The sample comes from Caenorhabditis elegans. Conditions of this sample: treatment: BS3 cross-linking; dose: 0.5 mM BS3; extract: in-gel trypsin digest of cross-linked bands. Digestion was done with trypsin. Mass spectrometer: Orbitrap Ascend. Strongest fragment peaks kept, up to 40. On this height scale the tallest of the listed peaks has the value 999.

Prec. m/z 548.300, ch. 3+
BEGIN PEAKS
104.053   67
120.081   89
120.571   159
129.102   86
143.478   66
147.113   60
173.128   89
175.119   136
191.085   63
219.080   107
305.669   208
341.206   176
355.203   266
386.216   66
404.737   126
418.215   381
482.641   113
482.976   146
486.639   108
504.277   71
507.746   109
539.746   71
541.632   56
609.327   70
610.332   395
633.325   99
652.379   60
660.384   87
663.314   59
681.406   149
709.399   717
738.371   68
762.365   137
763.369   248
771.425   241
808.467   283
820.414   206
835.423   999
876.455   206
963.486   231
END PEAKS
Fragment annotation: y1 +K 147.11; y5 609.33; y6 +E 738.37; y7 +P 835.42; y7++ 418.22; b5 610.33; b5++ 305.67; b6 +V 709.40; b6++ 355.20; b7 +V 808.47; b7++ 404.74; y1-H2O 129.10; y7-CH4SO 771.43; y7-CH4SO++ 386.22; a6 681.41; imm. M 104.05
Rank 1: (+57.02)-IRPADVVPETIM(+15.99)TK
Match probability: 20%
Other possibilities: IRPAD(+57.02)VVPETIM(+15.99)TK (prob. 15%); something else (prob. 65%)
Measured neutral mass: 1641.878 Da